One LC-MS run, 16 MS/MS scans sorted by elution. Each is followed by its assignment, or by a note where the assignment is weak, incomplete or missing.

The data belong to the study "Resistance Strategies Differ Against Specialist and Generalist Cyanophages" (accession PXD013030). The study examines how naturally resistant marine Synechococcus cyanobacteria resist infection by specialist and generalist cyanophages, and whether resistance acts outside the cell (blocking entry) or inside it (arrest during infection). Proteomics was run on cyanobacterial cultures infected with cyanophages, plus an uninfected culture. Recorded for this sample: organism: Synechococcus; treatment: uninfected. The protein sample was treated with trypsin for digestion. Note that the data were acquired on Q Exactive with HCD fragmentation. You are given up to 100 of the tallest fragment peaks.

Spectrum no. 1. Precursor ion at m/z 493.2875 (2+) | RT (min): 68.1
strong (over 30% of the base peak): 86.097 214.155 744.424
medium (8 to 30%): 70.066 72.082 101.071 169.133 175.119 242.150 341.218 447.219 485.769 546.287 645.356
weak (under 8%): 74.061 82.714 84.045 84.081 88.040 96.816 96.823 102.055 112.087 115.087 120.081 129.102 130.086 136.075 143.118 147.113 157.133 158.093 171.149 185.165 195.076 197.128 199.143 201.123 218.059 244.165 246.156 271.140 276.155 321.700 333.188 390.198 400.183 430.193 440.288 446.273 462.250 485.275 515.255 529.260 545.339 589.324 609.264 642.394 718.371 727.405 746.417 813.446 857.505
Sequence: [Carbamidomethyl]-AIVVVGNEK
Reliability: probable, 85%
Theoretical neutral mass: 984.5604 Da
Precursor error: +0.1 ppm
Ions assigned:
m/z 147.113: y1
m/z 276.155: y2
m/z 390.198: y3
m/z 447.219: y4
m/z 546.287: y5
m/z 645.356: y6
m/z 744.424: y7
m/z 857.505: y8
m/z 242.150: b2
m/z 341.218: b3
m/z 440.288: b4
m/z 129.102: y1-H2O
m/z 130.086: y1-NH3
m/z 430.193: y4-NH3
m/z 529.260: y5-NH3
m/z 101.071: a1
m/z 214.155: a2
m/z 171.149: int(VV-CO)
m/z 199.143: int(VV)
m/z 271.140: int(VGN)
m/z 400.183: int(VGNE)
m/z 72.082: imm(V)
m/z 84.045: imm(E-H2O)
m/z 84.081: imm(K-NH3)
m/z 86.097: imm(L/I)
m/z 102.055: imm(E)

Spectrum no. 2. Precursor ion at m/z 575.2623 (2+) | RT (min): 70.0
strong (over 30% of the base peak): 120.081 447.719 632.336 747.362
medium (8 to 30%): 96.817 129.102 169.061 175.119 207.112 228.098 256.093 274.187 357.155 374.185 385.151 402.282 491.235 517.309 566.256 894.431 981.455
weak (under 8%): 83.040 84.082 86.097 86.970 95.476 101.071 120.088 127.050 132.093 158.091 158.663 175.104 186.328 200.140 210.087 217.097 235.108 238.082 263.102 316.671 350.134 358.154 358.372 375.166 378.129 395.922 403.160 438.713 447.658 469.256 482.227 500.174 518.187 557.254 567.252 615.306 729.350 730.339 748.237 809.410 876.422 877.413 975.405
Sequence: AN[Ammonia-loss]SFDDDKVR
Reliability: likely, 75%
Ions assigned:
m/z 175.119: y1
m/z 274.187: y2
m/z 402.282: y3
m/z 517.309: y4
m/z 632.336: y5
m/z 316.671: y5 2+
m/z 747.362: y6
m/z 374.185: y6 2+
m/z 894.431: y7
m/z 447.719: y7 2+
m/z 981.455: y8
m/z 491.235: y8 2+
m/z 169.061: b2
m/z 256.093: b3
m/z 403.160: b4
m/z 518.187: b5
m/z 748.237: b7
m/z 975.405: b9
m/z 158.091: y1-NH3
m/z 615.306: y5-NH3
m/z 729.350: y6-H2O
m/z 730.339: y6-NH3
m/z 876.422: y7-H2O
m/z 438.713: y7-H2O 2+
m/z 482.227: y8-H2O 2+
m/z 238.082: b3-H2O
m/z 385.151: b4-H2O
m/z 500.174: b5-H2O
m/z 228.098: a3
m/z 375.166: a4
m/z 566.256: parent-H2O 2+
m/z 207.112: int(SF-CO)
m/z 217.097: int(SF-H2O)
m/z 235.108: int(SF)
m/z 263.102: int(FD)
m/z 350.134: int(SFD)
m/z 378.129: int(FDD)
m/z 84.082: imm(K-NH3)
m/z 120.081: imm(F)

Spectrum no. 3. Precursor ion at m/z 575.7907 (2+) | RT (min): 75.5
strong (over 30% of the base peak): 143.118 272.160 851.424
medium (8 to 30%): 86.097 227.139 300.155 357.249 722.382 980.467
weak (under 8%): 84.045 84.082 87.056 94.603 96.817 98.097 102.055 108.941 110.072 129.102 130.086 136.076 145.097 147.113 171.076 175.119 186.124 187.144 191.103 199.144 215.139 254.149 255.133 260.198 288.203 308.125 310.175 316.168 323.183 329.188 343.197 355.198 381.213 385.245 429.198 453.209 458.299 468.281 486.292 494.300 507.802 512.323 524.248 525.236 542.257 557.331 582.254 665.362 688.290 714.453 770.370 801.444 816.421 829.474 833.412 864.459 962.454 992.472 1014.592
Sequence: [Carbamidomethyl]-LEEGGNLAYK
Reliability: likely, 80%
Ions assigned:
m/z 147.113: y1
m/z 310.175: y2
m/z 381.213: y3
m/z 494.300: y4
m/z 665.362: y6
m/z 722.382: y7
m/z 851.424: y8
m/z 980.467: y9
m/z 300.155: b2
m/z 429.198: b3
m/z 770.370: b7
m/z 129.102: y1-H2O
m/z 130.086: y1-NH3
m/z 833.412: y8-H2O
m/z 962.454: y9-H2O
m/z 143.118: a1
m/z 272.160: a2
m/z 84.045: imm(E-H2O)
m/z 84.082: imm(K-NH3)
m/z 86.097: imm(L/I)
m/z 87.056: imm(N)
m/z 102.055: imm(E)
m/z 136.076: imm(Y)

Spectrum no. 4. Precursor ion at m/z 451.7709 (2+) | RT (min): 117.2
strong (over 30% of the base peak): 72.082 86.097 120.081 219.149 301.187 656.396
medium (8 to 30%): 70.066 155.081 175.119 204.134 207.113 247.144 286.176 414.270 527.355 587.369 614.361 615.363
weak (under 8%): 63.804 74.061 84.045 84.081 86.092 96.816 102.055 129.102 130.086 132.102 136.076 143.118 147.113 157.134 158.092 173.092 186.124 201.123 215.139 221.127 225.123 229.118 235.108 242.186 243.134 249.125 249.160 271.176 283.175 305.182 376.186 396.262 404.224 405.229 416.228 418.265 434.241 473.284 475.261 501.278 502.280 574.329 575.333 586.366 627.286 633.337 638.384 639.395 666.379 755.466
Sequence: FVEILPGK
Reliability: confident, 99%
Theoretical neutral mass: 901.5273 Da
Precursor error: -0.1 ppm
Ions assigned:
m/z 147.113: y1
m/z 204.134: y2
m/z 301.187: y3
m/z 414.270: y4
m/z 527.355: y5
m/z 656.396: y6
m/z 755.466: y7
m/z 247.144: b2
m/z 376.186: b3
m/z 129.102: y1-H2O
m/z 130.086: y1-NH3
m/z 186.124: y2-H2O
m/z 283.175: y3-H2O
m/z 396.262: y4-H2O
m/z 638.384: y6-H2O
m/z 219.149: a2
m/z 155.081: int(PG)
m/z 201.123: int(VE-CO)
m/z 215.139: int(EI-CO)
m/z 225.123: int(EI-H2O)
m/z 229.118: int(VE)
m/z 243.134: int(EI)
m/z 70.066: imm(P)
m/z 72.082: imm(V)
m/z 84.045: imm(E-H2O)
m/z 84.081: imm(K-NH3)
m/z 86.097: imm(L/I)
m/z 102.055: imm(E)
m/z 120.081: imm(F)

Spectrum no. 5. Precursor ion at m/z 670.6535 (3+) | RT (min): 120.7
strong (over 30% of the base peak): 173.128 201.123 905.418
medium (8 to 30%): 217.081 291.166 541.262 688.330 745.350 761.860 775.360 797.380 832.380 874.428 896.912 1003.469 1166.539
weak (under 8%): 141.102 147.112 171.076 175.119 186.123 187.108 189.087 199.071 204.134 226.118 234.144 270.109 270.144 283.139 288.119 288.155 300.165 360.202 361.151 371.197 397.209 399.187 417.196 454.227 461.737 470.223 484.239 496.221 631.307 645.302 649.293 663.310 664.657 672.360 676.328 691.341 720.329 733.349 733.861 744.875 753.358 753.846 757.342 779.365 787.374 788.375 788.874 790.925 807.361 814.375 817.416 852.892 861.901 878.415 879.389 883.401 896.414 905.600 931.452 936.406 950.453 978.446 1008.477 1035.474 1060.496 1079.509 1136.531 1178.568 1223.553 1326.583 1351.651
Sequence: unidentified

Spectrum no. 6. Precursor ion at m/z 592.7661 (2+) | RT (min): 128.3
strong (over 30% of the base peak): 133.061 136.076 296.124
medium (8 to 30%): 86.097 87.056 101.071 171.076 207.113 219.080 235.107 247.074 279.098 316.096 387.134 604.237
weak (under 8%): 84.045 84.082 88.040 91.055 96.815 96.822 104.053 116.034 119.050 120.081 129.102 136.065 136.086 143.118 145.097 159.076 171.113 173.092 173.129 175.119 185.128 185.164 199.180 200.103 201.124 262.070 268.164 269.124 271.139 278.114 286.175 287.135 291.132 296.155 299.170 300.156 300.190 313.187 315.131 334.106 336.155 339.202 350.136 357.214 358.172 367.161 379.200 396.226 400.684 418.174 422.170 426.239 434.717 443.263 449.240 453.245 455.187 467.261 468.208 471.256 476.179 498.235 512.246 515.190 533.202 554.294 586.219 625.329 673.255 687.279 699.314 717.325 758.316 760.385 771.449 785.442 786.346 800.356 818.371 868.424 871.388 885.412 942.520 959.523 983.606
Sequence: DMSAQALTAYN
Reliability: confident, 99%
Theoretical neutral mass: 1183.5179 Da
Precursor error: -0.2 ppm
Ions assigned:
m/z 133.061: y1
m/z 296.124: y2
m/z 367.161: y3
m/z 468.208: y4
m/z 247.074: b2
m/z 334.106: b3
m/z 533.202: b5
m/z 604.237: b6
m/z 717.325: b7
m/z 818.371: b8
m/z 116.034: y1-NH3
m/z 278.114: y2-H2O
m/z 279.098: y2-NH3
m/z 350.136: y3-NH3
m/z 316.096: b3-H2O
m/z 387.134: b4-H2O
m/z 515.190: b5-H2O
m/z 699.314: b7-H2O
m/z 800.356: b8-H2O
m/z 88.040: a1
m/z 219.080: a2
m/z 145.097: int(TA-CO)
m/z 159.076: int(SA)
m/z 173.092: int(TA)
m/z 185.128: int(AL)
m/z 200.103: int(AQ)
m/z 207.113: int(AY-CO)
m/z 235.107: int(AY)
m/z 268.164: int(ALT-H2O)
m/z 269.124: int(SAQ-H2O)
m/z 271.139: int(AQA)
m/z 286.175: int(ALT)
m/z 287.135: int(SAQ)
m/z 313.187: int(QAL)
m/z 336.155: int(TAY)
m/z 357.214: int(ALTA)
m/z 358.172: int(SAQA)
m/z 418.174: int(MSAQ)
m/z 449.240: int(LTAY)
m/z 84.045: imm(Q-NH3)
m/z 86.097: imm(L/I)
m/z 87.056: imm(N)
m/z 101.071: imm(Q)
m/z 104.053: imm(M)
m/z 136.076: imm(Y)

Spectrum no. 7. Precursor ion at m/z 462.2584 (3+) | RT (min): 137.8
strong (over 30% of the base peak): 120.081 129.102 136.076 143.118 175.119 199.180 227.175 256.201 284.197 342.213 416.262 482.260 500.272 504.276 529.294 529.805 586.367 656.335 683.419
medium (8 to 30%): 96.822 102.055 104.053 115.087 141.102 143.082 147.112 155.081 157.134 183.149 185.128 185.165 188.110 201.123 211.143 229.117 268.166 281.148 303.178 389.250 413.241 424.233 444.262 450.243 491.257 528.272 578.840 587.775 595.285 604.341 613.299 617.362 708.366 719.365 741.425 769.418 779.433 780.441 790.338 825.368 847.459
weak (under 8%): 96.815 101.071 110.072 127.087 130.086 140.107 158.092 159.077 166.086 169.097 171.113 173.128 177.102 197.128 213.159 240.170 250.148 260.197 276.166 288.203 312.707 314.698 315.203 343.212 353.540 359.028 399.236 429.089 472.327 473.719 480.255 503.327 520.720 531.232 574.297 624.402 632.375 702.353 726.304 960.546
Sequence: [Carbamidomethyl]-LIESMAPGIIQR
Reliability: probable, 85%
Theoretical neutral mass: 1383.7544 Da
Precursor error: -0.8 ppm
Ions assigned:
m/z 175.119: y1
m/z 303.178: y2
m/z 416.262: y3
m/z 586.367: y5
m/z 683.419: y6
m/z 342.213: y6 2+
m/z 171.113: b1
m/z 284.197: b2
m/z 413.241: b3
m/z 500.272: b4
m/z 702.353: b6
m/z 158.092: y1-NH3
m/z 399.236: y3-NH3
m/z 482.260: b4-H2O
m/z 613.299: b5-H2O
m/z 143.118: a1
m/z 256.201: a2
m/z 268.166: int(PGI)
m/z 101.071: imm(Q)
m/z 102.055: imm(E)
m/z 104.053: imm(M)

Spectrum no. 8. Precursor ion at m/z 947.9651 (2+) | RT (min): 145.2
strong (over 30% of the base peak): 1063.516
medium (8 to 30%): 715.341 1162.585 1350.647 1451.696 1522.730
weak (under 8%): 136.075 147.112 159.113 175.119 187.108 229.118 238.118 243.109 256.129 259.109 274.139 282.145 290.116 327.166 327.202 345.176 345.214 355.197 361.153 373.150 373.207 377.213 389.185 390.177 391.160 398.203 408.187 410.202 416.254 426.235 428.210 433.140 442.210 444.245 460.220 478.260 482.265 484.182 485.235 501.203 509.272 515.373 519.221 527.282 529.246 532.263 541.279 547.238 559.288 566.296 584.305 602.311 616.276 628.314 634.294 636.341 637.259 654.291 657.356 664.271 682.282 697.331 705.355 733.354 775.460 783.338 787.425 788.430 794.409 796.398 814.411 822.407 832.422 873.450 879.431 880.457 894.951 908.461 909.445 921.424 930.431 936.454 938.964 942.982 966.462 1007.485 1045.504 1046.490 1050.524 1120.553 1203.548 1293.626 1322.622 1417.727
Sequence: VSSVATGMVPSGWSATTTR
Reliability: confident, 99%
Theoretical neutral mass: 1893.9255 Da
Precursor error: -5.2 ppm
Ions assigned:
m/z 175.119: y1
m/z 377.213: y3
m/z 478.260: y4
m/z 822.407: y7
m/z 879.431: y8
m/z 966.462: y9
m/z 1063.516: y10
m/z 532.263: y10 2+
m/z 1162.585: y11
m/z 1293.626: y12
m/z 1350.647: y13
m/z 1451.696: y14
m/z 1522.730: y15
m/z 187.108: b2
m/z 274.139: b3
m/z 373.207: b4
m/z 444.245: b5
m/z 602.311: b7
m/z 733.354: b8
m/z 832.422: b9
m/z 1045.504: y10-H2O
m/z 1046.490: y10-NH3
m/z 256.129: b3-H2O
m/z 355.197: b4-H2O
m/z 426.235: b5-H2O
m/z 527.282: b6-H2O
m/z 584.305: b7-H2O
m/z 715.341: b8-H2O
m/z 814.411: b9-H2O
m/z 159.113: a2
m/z 345.214: a4
m/z 705.355: a8
m/z 938.964: parent-H2O 2+
m/z 290.116: int(TGM)
m/z 345.176: int(SSVA)
m/z 361.153: int(ATGM)
m/z 389.185: int(TGMV)

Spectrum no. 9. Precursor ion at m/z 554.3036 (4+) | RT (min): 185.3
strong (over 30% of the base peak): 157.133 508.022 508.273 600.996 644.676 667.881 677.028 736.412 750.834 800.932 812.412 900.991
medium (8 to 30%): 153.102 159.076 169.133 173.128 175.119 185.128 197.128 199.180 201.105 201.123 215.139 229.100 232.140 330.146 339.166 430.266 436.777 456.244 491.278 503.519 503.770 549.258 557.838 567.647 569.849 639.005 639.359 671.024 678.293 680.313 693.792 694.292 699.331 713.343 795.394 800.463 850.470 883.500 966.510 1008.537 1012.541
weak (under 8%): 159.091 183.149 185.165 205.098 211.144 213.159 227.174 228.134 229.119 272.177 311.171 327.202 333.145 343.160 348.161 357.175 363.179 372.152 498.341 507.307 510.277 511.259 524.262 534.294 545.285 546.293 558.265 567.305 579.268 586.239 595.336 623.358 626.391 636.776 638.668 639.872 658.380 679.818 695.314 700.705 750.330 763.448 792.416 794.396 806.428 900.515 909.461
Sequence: LAPMTVEHGYLEFARPILR as its M+1 isotope
Reliability: confident, 99%
Theoretical neutral mass: 2212.1827 Da
Ions assigned:
m/z 175.119: y1
m/z 498.341: y4
m/z 436.777: y7 2+
m/z 557.838: y9 2+
m/z 667.881: y11 2+
m/z 736.412: y12 2+
m/z 491.278: y12 3+
m/z 800.932: y13 2+
m/z 534.294: y13 3+
m/z 850.470: y14 2+
m/z 900.991: y15 2+
m/z 600.996: y15 3+
m/z 966.510: y16 2+
m/z 644.676: y16 3+
m/z 677.028: y17 3+
m/z 508.022: y17 4+
m/z 700.705: y18 3+
m/z 185.128: b2
m/z 792.416: y13-NH3 2+
m/z 157.133: a2
m/z 330.146: int(PMT)
m/z 695.314: int(PMTVEH)
m/z 508.273: y17 4+ isotope

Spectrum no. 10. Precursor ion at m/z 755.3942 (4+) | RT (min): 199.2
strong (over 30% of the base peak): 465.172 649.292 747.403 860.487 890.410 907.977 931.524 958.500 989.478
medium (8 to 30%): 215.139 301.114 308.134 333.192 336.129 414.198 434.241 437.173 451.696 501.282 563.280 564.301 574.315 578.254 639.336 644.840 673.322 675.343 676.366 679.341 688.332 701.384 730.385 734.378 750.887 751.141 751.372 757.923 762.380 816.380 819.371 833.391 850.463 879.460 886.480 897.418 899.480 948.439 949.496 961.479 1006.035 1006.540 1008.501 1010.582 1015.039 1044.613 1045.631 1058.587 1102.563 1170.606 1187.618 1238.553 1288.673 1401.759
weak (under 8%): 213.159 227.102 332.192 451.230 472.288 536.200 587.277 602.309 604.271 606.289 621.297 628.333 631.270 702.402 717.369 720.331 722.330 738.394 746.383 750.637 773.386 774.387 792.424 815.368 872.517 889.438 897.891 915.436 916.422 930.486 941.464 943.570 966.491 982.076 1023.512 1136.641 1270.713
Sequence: KAMLEDMAVLTN[Deamidated]GQLITEDAGLKLENAK as its M+1 isotope
Reliability: probable, 90%
Theoretical neutral mass: 3016.5461 Da
Ions assigned:
m/z 332.192: y3
m/z 574.315: y5
m/z 872.517: y8
m/z 1058.587: y10
m/z 1187.618: y11
m/z 1288.673: y12
m/z 644.840: y12 2+
m/z 1401.759: y13
m/z 701.384: y13 2+
m/z 757.923: y14 2+
m/z 850.463: y16 2+
m/z 907.977: y17 2+
m/z 958.500: y18 2+
m/z 639.336: y18 3+
m/z 1015.039: y19 2+
m/z 688.332: b6
m/z 819.371: b7
m/z 890.410: b8
m/z 989.478: b9
m/z 1102.563: b10
m/z 602.309: b11 2+
m/z 1170.606: y11-NH3
m/z 949.496: y18-H2O 2+
m/z 1006.035: y19-H2O 2+
m/z 961.479: a9
m/z 750.637: parent-H2O 4+
m/z 750.887: parent-NH3 4+
m/z 301.114: int(N[Deamidated]GQ)
m/z 414.198: int(N[Deamidated]GQL)
m/z 751.141: parent-NH3 4+ isotope
m/z 1006.540: y19-H2O 2+ isotope

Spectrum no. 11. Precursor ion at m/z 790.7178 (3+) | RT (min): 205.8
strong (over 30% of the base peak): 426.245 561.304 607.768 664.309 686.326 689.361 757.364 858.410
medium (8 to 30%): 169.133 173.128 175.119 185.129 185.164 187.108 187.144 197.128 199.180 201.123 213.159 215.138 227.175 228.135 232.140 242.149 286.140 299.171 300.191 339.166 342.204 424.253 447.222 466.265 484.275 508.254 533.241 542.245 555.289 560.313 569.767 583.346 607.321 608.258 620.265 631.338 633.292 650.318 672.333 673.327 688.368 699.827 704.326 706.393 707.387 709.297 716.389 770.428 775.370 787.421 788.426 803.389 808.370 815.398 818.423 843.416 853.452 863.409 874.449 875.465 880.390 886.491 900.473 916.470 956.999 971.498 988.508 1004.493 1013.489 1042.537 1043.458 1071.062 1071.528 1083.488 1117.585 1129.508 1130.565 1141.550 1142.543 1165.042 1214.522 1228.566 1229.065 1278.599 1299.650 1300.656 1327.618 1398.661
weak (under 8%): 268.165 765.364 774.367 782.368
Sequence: DM[Oxidation]VQNHLTQMLAITAMEPPGR as its M+1 isotope
Reliability: probable, 95%
Theoretical neutral mass: 2368.1338 Da
Ions assigned:
m/z 175.119: y1
m/z 232.140: y2
m/z 426.245: y4
m/z 555.289: y5
m/z 686.326: y6
m/z 757.364: y7
m/z 858.410: y8
m/z 971.498: y9
m/z 1042.537: y10
m/z 1083.488: b9
m/z 542.245: b9 2+
m/z 1214.522: b10
m/z 607.768: b10 2+
m/z 1327.618: b11
m/z 664.309: b11 2+
m/z 1398.661: b12
m/z 699.827: b12 2+
m/z 874.449: y16-H2O 2+
m/z 533.241: b9-H2O 2+

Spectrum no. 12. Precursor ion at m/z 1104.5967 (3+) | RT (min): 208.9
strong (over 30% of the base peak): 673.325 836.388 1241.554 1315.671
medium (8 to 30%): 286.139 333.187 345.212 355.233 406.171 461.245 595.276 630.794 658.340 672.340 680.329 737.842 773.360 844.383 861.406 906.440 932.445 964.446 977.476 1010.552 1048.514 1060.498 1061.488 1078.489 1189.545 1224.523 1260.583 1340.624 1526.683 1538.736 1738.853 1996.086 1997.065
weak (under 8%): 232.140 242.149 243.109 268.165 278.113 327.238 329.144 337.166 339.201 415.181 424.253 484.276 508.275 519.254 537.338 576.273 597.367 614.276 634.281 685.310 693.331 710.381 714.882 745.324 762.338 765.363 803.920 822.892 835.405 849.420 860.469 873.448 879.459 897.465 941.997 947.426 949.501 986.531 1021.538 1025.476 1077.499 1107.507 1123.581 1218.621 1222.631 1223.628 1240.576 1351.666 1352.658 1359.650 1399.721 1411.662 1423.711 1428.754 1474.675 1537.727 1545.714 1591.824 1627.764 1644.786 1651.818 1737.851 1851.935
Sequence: LVEAALGDQIKPDQAGLYLPGLAAGGVQFQDR as its M+1 isotope
Reliability: probable, 90%
Theoretical neutral mass: 3309.7357 Da
Ions assigned:
m/z 693.331: y5
m/z 849.420: y7
m/z 906.440: y8
m/z 977.476: y9
m/z 1048.514: y10
m/z 1218.621: y12
m/z 1315.671: y13
m/z 658.340: y13 2+
m/z 1428.754: y14
m/z 714.882: y14 2+
m/z 1591.824: y15
m/z 484.276: b5
m/z 897.465: b9
m/z 1010.552: b10
m/z 803.920: b16 2+
m/z 860.469: b17 2+
m/z 941.997: b18 2+
m/z 1996.086: b19
m/z 879.459: b9-H2O
m/z 242.149: int(ALG)
m/z 268.165: int(LPG)
m/z 286.139: int(LGD)
m/z 339.201: int(PGLA)

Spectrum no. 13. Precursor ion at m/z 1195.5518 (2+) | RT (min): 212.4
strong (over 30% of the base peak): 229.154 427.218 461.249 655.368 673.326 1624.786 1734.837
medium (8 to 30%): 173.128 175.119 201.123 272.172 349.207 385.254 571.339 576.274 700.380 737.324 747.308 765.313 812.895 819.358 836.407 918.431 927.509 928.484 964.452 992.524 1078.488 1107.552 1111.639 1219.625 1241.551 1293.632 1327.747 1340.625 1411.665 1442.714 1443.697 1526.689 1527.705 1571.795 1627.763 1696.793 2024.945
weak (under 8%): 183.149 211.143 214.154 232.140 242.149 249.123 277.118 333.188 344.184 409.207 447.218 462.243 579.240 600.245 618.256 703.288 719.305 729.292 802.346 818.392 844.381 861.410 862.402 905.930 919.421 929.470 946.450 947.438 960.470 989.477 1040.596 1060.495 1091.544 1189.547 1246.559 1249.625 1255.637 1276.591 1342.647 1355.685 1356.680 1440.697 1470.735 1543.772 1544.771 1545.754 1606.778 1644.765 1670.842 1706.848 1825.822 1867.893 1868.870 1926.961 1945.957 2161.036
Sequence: FESGTGWPSFWDGVSSEAITTK as its M+1 isotope
Reliability: probable, 90%
Theoretical neutral mass: 2388.0910 Da
Ions assigned:
m/z 349.207: y3
m/z 992.524: y10
m/z 1107.552: y11
m/z 1293.632: y12
m/z 1440.697: y13
m/z 1624.786: y15
m/z 812.895: y15 2+
m/z 905.930: y16 2+
m/z 1867.893: y17
m/z 277.118: b2
m/z 579.240: b6
m/z 765.313: b7
m/z 1606.778: y15-H2O
m/z 747.308: b7-H2O
m/z 249.123: a2
m/z 737.324: a7

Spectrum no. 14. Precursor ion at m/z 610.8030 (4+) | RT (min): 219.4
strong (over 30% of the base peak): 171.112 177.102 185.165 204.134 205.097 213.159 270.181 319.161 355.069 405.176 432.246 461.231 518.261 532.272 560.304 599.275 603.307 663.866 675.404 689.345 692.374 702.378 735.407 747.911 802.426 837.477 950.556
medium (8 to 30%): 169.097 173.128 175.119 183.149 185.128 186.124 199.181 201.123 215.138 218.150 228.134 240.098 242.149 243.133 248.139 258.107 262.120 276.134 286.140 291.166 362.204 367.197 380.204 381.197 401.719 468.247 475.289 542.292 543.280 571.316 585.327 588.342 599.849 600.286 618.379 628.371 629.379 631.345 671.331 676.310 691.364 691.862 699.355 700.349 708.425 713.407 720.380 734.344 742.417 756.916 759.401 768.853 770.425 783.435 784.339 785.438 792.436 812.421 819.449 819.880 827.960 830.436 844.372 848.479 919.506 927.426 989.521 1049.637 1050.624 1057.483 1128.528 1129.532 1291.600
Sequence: VLTDERPMADYFEAVVAAGADAK as its M+1 isotope
Reliability: probable, 90%
Theoretical neutral mass: 2438.1788 Da
Ions assigned:
m/z 218.150: y2
m/z 461.231: y5
m/z 532.272: y6
m/z 603.307: y7
m/z 702.378: y8
m/z 213.159: b2
m/z 1128.528: b10
m/z 1291.600: b11
m/z 819.880: b14 2+
m/z 201.123: y2-NH3
m/z 783.435: y9-H2O
m/z 185.165: a2
m/z 1129.532: b10 isotope

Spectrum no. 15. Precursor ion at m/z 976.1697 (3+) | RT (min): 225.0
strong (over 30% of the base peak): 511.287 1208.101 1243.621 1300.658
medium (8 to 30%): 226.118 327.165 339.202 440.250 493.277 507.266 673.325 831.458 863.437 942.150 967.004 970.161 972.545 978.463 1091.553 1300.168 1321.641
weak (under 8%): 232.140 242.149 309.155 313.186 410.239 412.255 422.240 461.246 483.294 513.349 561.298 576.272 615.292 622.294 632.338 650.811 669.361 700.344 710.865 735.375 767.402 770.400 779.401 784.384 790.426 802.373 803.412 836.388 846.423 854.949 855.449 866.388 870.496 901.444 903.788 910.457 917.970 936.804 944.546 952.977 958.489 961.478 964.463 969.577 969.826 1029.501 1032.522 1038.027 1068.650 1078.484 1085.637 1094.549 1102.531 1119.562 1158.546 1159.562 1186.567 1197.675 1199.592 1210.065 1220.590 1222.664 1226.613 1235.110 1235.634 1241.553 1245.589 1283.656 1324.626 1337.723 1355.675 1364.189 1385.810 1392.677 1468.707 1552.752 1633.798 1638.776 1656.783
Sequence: TPQLAPNEAVRDQIATEIDQIDQFGR as its M+1 isotope
Reliability: probable, 90%
Theoretical neutral mass: 2924.4628 Da
Ions assigned:
m/z 232.140: y2
m/z 507.266: y4
m/z 622.294: y5
m/z 735.375: y6
m/z 863.437: y7
m/z 978.463: y8
m/z 1091.553: y9
m/z 1220.590: y10
m/z 1321.641: y11
m/z 1392.677: y12
m/z 1633.798: y14
m/z 952.977: y16 2+
m/z 1038.027: y18 2+
m/z 1159.562: y20 2+
m/z 1208.101: y21 2+
m/z 1243.621: y22 2+
m/z 1300.168: y23 2+
m/z 1364.189: y24 2+
m/z 942.150: y25 3+
m/z 327.165: b3
m/z 440.250: b4
m/z 511.287: b5
m/z 710.865: b13 2+
m/z 767.402: b14 2+
m/z 917.970: b17 2+
m/z 1029.501: y18-NH3 2+
m/z 1199.592: y21-NH3 2+
m/z 1235.110: y22-NH3 2+
m/z 1355.675: y24-NH3 2+
m/z 309.155: b3-H2O
m/z 422.240: b4-H2O
m/z 493.277: b5-H2O
m/z 412.255: a4
m/z 483.294: a5
m/z 969.826: parent-H2O 3+
m/z 970.161: parent-NH3 3+
m/z 226.118: int(PQ)
m/z 242.149: int(QL)
m/z 313.186: int(QLA)
m/z 339.202: int(PQL)
m/z 410.239: int(PQLA)

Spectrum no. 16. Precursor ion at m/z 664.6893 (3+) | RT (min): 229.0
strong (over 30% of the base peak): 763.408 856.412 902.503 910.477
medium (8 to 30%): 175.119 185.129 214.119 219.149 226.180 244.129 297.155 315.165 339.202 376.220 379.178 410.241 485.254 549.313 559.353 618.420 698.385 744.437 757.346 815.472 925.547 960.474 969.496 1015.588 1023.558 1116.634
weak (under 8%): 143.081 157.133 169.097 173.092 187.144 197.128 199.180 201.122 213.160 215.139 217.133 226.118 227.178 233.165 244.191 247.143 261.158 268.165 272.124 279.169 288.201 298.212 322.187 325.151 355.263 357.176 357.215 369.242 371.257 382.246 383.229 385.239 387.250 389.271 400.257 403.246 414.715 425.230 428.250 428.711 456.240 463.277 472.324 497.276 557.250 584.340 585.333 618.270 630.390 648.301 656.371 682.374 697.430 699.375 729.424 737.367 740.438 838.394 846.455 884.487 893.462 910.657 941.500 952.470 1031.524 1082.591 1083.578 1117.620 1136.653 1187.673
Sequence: [Carbamidomethyl]-DVNKQDVLLFVDNIFR
Reliability: possible, 40%
Competing matches: D[Carbamidomethyl]VNKQDVLLFVDNIFR, unlikely, 25%
Ions assigned for the first candidate:
m/z 175.119: y1
m/z 322.187: y2
m/z 549.313: y4
m/z 763.408: y6
m/z 910.477: y7
m/z 1023.558: y8
m/z 1136.653: y9
m/z 272.124: b2
m/z 757.346: b6
m/z 379.178: b6 2+
m/z 856.412: b7
m/z 428.711: b7 2+
m/z 969.496: b8
m/z 485.254: b8 2+
m/z 1082.591: b9
m/z 838.394: b7-H2O
m/z 952.470: b8-NH3
m/z 244.129: a2
m/z 941.500: a8